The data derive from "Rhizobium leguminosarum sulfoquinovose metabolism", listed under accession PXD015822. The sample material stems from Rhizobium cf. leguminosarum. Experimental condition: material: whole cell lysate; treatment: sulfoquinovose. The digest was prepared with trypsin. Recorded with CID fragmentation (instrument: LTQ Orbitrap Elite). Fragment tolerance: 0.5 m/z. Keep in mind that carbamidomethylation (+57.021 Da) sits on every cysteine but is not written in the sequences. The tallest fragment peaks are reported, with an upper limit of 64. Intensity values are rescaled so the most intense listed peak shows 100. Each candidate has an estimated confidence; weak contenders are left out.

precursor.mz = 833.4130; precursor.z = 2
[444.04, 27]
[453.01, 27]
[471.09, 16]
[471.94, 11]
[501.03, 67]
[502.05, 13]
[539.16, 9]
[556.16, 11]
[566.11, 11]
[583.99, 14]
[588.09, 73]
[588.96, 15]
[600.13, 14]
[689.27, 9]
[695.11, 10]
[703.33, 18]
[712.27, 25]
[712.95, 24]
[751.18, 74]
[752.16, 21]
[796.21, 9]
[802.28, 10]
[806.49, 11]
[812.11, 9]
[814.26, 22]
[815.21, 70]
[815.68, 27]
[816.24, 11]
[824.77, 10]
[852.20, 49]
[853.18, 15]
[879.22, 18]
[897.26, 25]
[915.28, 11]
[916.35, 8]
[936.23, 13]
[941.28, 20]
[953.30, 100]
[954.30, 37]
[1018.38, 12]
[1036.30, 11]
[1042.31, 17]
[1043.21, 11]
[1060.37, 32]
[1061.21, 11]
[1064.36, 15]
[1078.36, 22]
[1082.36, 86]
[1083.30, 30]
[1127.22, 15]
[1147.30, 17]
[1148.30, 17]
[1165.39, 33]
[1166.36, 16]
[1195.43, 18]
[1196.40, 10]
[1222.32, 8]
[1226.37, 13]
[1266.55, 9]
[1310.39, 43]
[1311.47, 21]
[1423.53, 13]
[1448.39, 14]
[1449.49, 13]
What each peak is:
m/z 444.04: y4
m/z 501.03: y5 +G
m/z 588.09: y6 +S
m/z 751.18: y7 +Y
m/z 852.20: y8 +T
m/z 953.30: y9 +T
m/z 1082.36: y10 +E
m/z 1195.43: y11 +L
m/z 1310.39: y12 +D
m/z 1423.53: y13 +I
m/z 712.27: y13^2+
m/z 471.09: b4
m/z 814.26: b7 +LET
m/z 915.28: b8 +T
m/z 1078.36: b9 +Y
m/z 1165.39: b10 +S
m/z 1222.32: b11 +G
m/z 1448.39: b13 +PE
m/z 936.23: y9-NH3
m/z 1064.36: y10-H2O
m/z 453.01: b4-H2O
m/z 566.11: b5-H2O
m/z 695.11: b6-H2O
m/z 796.21: b7-H2O
m/z 897.26: b8-H2O
m/z 1060.37: b9-H2O
m/z 1147.30: b10-H2O
m/z 556.16: a5
m/z 502.05: y5 iso1
m/z 588.96: y6 iso1
m/z 752.16: y7 iso1
m/z 853.18: y8 iso1
m/z 954.30: y9 iso1
m/z 1061.21: b9-H2O iso1
m/z 1083.30: y10 iso1
m/z 1166.36: b10 iso1
m/z 1196.40: y11 iso1
m/z 1311.47: y12 iso1
m/z 1449.49: b13 iso1
Peptide call: EIIDLETTYSGPEAK 99%
Mods: none
Molecular formula: C73H116N16O28
Calculated mass: 1664.8145 Da
Precursor error: -1.8 ppm
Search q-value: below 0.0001
Measured neutral mass: 1664.811 Da